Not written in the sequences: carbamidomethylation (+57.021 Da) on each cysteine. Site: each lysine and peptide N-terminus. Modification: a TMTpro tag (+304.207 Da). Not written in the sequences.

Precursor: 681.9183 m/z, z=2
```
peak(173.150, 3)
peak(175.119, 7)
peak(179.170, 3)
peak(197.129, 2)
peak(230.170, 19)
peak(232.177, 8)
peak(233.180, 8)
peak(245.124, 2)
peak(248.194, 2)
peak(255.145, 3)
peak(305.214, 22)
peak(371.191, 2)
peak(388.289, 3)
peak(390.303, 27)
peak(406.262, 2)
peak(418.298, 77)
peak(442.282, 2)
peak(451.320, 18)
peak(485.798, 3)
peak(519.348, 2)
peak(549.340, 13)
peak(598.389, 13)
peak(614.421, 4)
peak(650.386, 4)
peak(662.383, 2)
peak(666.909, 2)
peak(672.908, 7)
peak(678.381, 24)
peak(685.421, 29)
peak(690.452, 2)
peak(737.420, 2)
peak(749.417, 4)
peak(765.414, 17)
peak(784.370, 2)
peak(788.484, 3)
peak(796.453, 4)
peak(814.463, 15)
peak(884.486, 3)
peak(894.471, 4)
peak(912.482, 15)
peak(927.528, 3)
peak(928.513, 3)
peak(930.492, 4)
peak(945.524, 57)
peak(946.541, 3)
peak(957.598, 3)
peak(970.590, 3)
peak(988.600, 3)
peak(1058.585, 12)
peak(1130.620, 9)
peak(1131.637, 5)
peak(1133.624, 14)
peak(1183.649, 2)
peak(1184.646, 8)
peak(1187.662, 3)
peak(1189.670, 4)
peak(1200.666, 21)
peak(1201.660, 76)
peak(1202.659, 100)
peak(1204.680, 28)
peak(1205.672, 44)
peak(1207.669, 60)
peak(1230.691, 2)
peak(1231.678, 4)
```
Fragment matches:
175.119: y1 +R
662.383: y6
749.417: y7 +S
418.298: b1 +L
614.421: b3 +PV
788.484: b5 +SS
988.600: b7 +LS
245.124: y2-NH3
927.528: y9-H2O
928.513: y9-NH3
970.590: b7-H2O
390.303: a1
672.908: prec-H2O²⁺
371.191: int. PVSS
305.214: tag ion
Interpretation: LPVSSLSISR
P(correct): 0.99
Modifications: only the fixed ones
Molecular formula: C54[13C]7H108N14[15N]2O18
Monoisotopic mass: 1361.8203 Da
Share of listed intensity explained: 20%
Organism: Mus musculus
Order not fixed by the main ion series: P2-V3, L6-S7, I8-S9

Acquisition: The sample comes from Mus musculus. Streptavidin bead enrichment of biotinylated proteins, on-bead trypsin digestion, TMTpro labelling, pooling, high-pH reversed-phase fractionation (6 or 12 fractions); nanoLC on Accucore C18 with FAIMS on Orbitrap Exploris 480 or Ascend, HCD MS2. Conditions of this sample: extract: streptavidin-enriched biotinylated proteins; fraction: fraction 11. Enzyme: trypsin. Note that fragmentation was by HCD.